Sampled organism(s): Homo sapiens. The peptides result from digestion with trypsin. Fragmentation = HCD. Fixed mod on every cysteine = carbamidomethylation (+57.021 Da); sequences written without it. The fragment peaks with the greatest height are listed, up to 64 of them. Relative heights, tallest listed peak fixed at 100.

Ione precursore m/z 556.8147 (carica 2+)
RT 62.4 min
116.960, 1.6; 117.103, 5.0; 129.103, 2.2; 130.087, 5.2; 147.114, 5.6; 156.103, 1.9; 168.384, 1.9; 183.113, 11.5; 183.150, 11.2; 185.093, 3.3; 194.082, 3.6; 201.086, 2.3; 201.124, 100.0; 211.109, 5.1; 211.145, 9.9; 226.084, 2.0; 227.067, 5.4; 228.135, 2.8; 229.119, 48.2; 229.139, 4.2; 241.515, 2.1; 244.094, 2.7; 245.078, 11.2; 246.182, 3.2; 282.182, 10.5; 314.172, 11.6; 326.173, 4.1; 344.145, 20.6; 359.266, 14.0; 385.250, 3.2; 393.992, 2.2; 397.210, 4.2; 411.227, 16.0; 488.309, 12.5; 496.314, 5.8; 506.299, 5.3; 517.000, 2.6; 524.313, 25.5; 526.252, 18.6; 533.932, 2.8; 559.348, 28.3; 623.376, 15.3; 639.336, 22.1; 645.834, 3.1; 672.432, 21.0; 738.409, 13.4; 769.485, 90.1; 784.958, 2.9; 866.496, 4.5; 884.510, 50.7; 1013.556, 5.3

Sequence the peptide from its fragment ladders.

A neutral mass of 1111.615 Da follows from the precursor at m/z 556.8147 with charge 2+.

The y series is read from the C-terminus and starts from water plus a proton (19.018):
y1 147.114: +128.096 = K
y2 246.182: +99.068 = V
y3 359.266: +113.084 = L/I
y4 488.309: +129.043 = E
y5 559.348: +71.039 = A
y6 672.432: +113.084 = L/I
y7 769.485: +97.053 = P
y8 884.510: +115.025 = D
y9 1013.556: +129.046 = possibly E
What remains between the final y ion and the whole peptide (MH+)? 99.07 = V

We read the b series from the N-terminus, starting from a proton (1.007):
b2 229.119: +228.112 = a gap, perhaps D + L/I, or E + V, or M + P
b3 344.145: +115.026 = D

So far the sequence reads V<129.046>DPLAELVK, with masses in place of the unread parts. L is written for L/I.

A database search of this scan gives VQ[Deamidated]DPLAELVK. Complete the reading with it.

The gap of 129.046 is Q[Deamidated], calculated 129.043.
Total: 1111.612 Da calculated, 1111.615 Da from the precursor.

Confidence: confident
Ions assigned: 201.124 [a2]; 769.485 [y7]; 884.510 [y8]; 229.119 [b2]; 559.348 [y5]; 524.313 [PLAEL internal]; 672.432 [y6]; 344.145 [b3]; 411.227 [PLAE internal]; 623.376 [PLAELV internal]; 359.266 [y3]; 488.309 [y4]; 314.172 [LAE internal]; 183.150 [PL-CO internal]; 245.078 [Q[Deamidated]D internal]; 282.182 [PLA internal]; 211.145 [PL internal]; 147.114 [y1]; 1013.556 [y9]; 130.087 [y1-NH3]; 211.109 [b2-H2O]; 866.496 [y8-H2O]; 397.210 [DPLA internal]; 326.173 [DPL internal]; 246.182 [y2]; 385.250 [y7^2]; 201.086 [AE internal]; 129.103 [y1-H2O]